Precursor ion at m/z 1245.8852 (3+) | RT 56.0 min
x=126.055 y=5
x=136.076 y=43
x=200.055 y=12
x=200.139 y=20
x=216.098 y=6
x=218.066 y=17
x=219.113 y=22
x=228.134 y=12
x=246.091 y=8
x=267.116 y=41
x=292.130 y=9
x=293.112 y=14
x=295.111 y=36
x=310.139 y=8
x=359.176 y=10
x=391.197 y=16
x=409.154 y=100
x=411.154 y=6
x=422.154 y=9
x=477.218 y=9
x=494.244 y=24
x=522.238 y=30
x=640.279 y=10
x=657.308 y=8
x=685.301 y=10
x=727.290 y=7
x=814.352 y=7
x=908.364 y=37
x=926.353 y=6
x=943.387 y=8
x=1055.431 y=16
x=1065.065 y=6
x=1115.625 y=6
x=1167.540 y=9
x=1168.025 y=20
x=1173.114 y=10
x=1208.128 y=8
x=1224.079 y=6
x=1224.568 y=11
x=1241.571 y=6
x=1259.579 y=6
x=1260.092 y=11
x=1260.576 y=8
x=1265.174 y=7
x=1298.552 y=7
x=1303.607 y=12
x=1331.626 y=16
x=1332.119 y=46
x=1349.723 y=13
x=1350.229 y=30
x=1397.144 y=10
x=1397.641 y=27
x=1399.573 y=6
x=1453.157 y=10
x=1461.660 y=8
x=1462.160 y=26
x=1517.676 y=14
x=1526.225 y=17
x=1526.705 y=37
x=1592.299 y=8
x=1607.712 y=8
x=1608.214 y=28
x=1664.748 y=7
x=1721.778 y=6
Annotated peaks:
ion	m/z
y2 +QY	310.139
y7	908.364
y8 +F	1055.431
y10 +KD	1298.552
y20²⁺	1224.079
y21²⁺ +A	1259.579
y23²⁺ +GS	1331.626
y24²⁺ +M	1397.144
y25²⁺ +E	1461.660
y27²⁺ +YE	1607.712
b2 +YM	295.111
b3 +N	409.154
b4 +L	522.238
b5 +Y	685.301
b6 +E	814.352
b7 +E	943.387
y2-H2O	292.130
y2-NH3	293.112
y3-NH3	422.154
y25-NH3²⁺	1453.157
y26-NH3²⁺	1517.676
b7-NH3	926.353
b23-H2O²⁺	1332.119
a2	267.116
a4	494.244
a5	657.308
internal NL-CO	200.139
internal SQ	216.098
internal NL	228.134
internal MN	246.091
internal MNL	359.176
internal NLY	391.197
internal PNEEEQ	727.290
Y immonium	136.076
y24²⁺ iso1	1397.641
y25²⁺ iso1	1462.160
y27²⁺ iso1	1608.214
Top hit: YMNLYEEMGSAISQYVDDVKTKDFPNEEEQY - highly likely
Modifications: none
Monoisotopic mass: 3734.6280 Da
Precursor error: +1.5 ppm
Organism: Cellulophaga lytica

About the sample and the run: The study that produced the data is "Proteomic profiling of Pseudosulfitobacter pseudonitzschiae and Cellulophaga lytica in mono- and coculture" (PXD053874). The study's record names Cellulophaga lytica and Pseudosulfitobacter pseudonitzschiae. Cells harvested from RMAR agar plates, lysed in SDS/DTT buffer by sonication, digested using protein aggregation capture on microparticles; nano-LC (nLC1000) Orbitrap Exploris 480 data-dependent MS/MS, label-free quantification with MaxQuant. Recorded for this sample: material: cells from agar colonies; medium: RMAR agar (1.2% agar). Digestion was done with trypsin. Setup: Orbitrap Exploris 480, HCD.